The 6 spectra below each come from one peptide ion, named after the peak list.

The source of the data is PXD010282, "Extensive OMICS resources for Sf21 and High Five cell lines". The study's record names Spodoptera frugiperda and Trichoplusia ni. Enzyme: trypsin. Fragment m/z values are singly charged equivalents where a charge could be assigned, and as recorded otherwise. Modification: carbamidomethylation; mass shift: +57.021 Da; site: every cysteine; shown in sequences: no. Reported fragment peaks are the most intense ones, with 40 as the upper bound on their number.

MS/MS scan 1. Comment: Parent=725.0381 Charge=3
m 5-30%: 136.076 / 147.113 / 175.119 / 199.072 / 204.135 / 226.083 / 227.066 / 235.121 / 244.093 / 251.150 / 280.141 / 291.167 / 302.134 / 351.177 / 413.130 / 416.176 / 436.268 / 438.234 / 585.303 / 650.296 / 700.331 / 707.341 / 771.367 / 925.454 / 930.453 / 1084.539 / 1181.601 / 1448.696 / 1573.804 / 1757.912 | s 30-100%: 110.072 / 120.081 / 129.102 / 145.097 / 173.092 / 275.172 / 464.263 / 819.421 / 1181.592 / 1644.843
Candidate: TAENIAAAHLPHQPTTSAAGSK (good, 90%)
Order not shown by the fragments: T1-A2, A7-L10, H12-Q13, P14-A19, G20-S21
Peak identities:
  1181.592 y12
  819.421 y9
  145.097 a2
  173.092 b2
  129.102 y1-H2O
  110.072 imm H
  1644.843 y17
  147.113 y1
  351.177 int AAAH
  244.093 int EN
  416.176 b4
  251.150 int HL
  280.141 int AAH
  1084.539 y11
  302.134 b3
  930.453 y10-NH3
  1573.804 y16
  226.083 int EN-H2O
  291.167 y3

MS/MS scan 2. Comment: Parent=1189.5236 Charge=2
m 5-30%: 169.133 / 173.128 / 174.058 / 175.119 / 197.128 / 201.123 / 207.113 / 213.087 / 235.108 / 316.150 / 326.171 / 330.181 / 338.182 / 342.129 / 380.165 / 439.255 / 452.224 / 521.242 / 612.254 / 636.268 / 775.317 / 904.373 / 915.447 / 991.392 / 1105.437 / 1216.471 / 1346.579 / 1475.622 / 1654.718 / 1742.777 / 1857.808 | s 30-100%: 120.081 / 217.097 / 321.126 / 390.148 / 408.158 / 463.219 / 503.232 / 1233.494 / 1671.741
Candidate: [+42.0106]-MFSIDAPVEIQNSEYCNYR (firm, 99%)
Order not shown by the fragments: P7-V8, S13-E14
Peak identities:
  390.148 b3-H2O
  120.081 imm F
  1671.741 y13
  321.126 b2
  463.219 int FSID
  408.158 b3
  503.232 b4-H2O
  217.097 int FS-H2O
  1233.494 y9
  326.171 int PVE
  1346.579 y10
  1105.437 y8
  775.317 y5
  1475.622 y11
  175.119 y1
  316.150 int SID
  612.254 y4
  169.133 int PV-CO
  235.108 int FS
  197.128 int PV
  991.392 y7
  1742.777 y14
  174.058 b1
  1857.808 y15
  636.268 b5
  521.242 b4
  1654.718 y13-NH3
  439.255 int PVEI
  1216.471 y9-NH3
  452.224 y3
  338.182 y2
  207.113 int FS-CO
  380.165 a3
  201.123 int SI
  173.128 int SI-CO

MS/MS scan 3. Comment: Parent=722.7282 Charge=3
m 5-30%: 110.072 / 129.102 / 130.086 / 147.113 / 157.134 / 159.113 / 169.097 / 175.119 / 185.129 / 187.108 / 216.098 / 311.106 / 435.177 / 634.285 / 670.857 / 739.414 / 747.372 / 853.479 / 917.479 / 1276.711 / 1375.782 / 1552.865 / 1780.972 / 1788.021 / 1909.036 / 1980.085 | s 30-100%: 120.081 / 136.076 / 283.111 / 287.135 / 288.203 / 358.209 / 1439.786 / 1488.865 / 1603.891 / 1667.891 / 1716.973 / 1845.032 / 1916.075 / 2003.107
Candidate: VSAGAIDLVANM[+15.9949]LRPQPELR (firm, 99%)
Order not shown by the fragments: V1-S2, G4-A5, A10-R14, P15-E18
Peak identities:
  1603.891 y14-CH4SO
  1716.973 y15-CH4SO
  1845.032 y17-CH4SO
  1488.865 y13-CH4SO
  1667.891 y14
  1916.075 y18-CH4SO
  288.203 y2
  2003.107 y19-CH4SO
  287.135 int SAGA
  1439.786 y12
  1375.782 y12-CH4SO
  1780.972 y15
  1552.865 y13
  175.119 y1
  169.097 b2-H2O
  1276.711 y11-CH4SO
  1788.021 y16-CH4SO
  159.113 a2
  187.108 b2
  216.098 int SAG
  1909.036 y17
  1980.085 y18
  670.857 y11 2+
  739.414 y6

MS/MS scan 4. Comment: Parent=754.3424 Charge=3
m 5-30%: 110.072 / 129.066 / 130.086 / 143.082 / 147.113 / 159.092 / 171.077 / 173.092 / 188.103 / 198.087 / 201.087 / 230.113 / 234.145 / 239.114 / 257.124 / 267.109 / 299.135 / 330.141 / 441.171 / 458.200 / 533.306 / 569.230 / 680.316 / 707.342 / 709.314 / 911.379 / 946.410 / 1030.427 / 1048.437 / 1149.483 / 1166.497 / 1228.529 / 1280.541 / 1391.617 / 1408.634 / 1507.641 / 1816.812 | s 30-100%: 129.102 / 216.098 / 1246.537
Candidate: NTTQSNQQIPTHSDEMTNSK (firm, 99%)
Order not shown by the fragments: N1-T2, T3-Q4, S5-Q8, S13-D14, E15-N18
Peak identities:
  1246.537 y11
  129.102 y1-H2O
  216.098 b2
  1048.437 y9
  110.072 imm H
  188.103 a2
  911.379 y8
  147.113 y1
  458.200 int QSNQ
  1228.529 y11-H2O
  234.145 y2
  130.086 y1-NH3
  230.113 int TQ
  441.171 int THSD
  198.087 b2-H2O
  1149.483 y10
  257.124 int QQ
  1030.427 y9-H2O
  709.314 y6
  299.135 b3-H2O
  239.114 int TH
  1816.812 y16
  680.316 y12 2+
  330.141 int QSN

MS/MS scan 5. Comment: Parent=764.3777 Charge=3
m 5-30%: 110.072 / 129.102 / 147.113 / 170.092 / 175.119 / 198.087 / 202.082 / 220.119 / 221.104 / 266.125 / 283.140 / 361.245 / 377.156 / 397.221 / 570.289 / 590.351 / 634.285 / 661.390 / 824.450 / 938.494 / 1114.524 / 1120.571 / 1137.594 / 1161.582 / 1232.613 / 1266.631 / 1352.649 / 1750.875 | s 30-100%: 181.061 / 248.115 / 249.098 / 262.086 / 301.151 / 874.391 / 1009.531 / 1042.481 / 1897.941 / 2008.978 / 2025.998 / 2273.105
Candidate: QHQFLERPAAAPAPQEESER (good, 90%)
From protein: SFRICE_008846 (LOC118264771, A0A2H1V4U1)
Position in protein: 363-382
Order not shown by the fragments: Q1-H2, L5-R7, P8-A11, P12-A13, P14-E19
Peak identities:
  2025.998 y18
  1897.941 y17
  874.391 y7
  249.098 b2-NH3
  2008.978 y18-NH3
  1042.481 y9
  248.115 b2-H2O
  110.072 imm H
  1750.875 y16
  266.125 b2
  175.119 y1
  377.156 b3-NH3
  1161.582 b10-NH3
  1232.613 b11-NH3
  1352.649 y13

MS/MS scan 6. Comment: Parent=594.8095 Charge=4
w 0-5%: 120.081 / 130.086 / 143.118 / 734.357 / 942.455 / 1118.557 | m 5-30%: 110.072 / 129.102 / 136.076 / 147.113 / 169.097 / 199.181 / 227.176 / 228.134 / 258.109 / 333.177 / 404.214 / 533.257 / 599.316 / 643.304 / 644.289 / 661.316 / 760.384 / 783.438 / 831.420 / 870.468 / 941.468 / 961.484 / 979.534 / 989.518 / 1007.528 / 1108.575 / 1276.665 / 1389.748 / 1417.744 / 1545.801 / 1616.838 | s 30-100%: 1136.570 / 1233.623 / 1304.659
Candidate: RLEAELASHEPAIQAVQEAGEK (firm, 99%)
Order not shown by the fragments: R1-E5, L6-A7, G20-E21
Peak identities:
  1304.659 b12
  1136.570 b10
  1233.623 b11
  1417.744 b13
  1007.528 b9
  661.316 y6
  831.420 y8
  644.289 y6-NH3
  404.214 y4
  110.072 imm H
  1545.801 b14
  1389.748 a13
  1108.575 a10
  760.384 y7
  333.177 y3
  533.257 y5
  1276.665 a12
  147.113 y1
  169.097 int PA
  870.468 b8
  643.304 y6-H2O
  979.534 a9
  989.518 b9-H2O
  1616.838 b15
  129.102 y1-H2O
  258.109 int QE
  941.468 y9-H2O
  599.316 b5
  228.134 int VQ
  783.438 b7
  942.455 y9-NH3
  130.086 y1-NH3
  1118.557 b10-H2O